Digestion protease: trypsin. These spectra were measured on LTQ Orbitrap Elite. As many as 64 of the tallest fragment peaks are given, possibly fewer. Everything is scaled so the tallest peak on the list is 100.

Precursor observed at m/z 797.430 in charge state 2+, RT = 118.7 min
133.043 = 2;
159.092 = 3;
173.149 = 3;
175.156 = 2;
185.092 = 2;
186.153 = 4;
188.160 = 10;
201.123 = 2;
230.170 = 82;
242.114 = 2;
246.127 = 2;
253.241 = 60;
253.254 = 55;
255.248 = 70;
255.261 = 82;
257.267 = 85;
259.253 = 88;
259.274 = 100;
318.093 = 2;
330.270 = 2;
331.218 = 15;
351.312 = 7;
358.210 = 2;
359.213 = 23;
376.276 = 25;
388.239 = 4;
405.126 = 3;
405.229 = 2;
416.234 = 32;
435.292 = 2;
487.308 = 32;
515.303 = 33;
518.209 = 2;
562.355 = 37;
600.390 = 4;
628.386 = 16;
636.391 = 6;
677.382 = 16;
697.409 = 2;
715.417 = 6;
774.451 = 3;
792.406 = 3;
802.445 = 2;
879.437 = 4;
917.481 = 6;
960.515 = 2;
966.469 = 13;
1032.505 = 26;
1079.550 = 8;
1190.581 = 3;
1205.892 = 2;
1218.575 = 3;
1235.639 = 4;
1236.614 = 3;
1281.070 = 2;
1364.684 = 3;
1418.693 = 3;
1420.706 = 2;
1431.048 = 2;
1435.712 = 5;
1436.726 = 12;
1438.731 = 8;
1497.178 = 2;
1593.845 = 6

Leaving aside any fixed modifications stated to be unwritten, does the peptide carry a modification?
Reportable modification: yes; a TMT 6/10/11-plex tag on the N-terminus and a TMT 6/10/11-plex tag on K10.

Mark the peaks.
376.276: y1 +K[+229.1629]
562.355: y2 +W
677.382: y3 +D
792.406: y4 +D
879.437: y5 +S
966.469: y6 +S
1079.550: y7 +L
1235.639: y9 +GV
359.213: b1 +[+229.1629]-E
416.234: b2 +G
515.303: b3 +V
628.386: b4 +L
715.417: b5 +S
802.445: b6 +S
917.481: b7 +D
1032.505: b8 +D
1218.575: b9 +W
697.409: b5-H2O
331.218: a1
388.239: a2
487.308: a3
600.390: a4
774.451: a6
1190.581: a9
1593.845: prec
318.093: int(SDD)
405.126: int(SSDD)
159.092: imm. W
230.170: tag ion

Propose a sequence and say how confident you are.
[+229.1629]-EGVLSSDDWK[+229.1629]
Assignment confidence: 99%

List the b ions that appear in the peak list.
b1, b2, b3, b4, b5, b6, b7, b8 and b9.

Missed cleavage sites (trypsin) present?
Missed cleavages: none.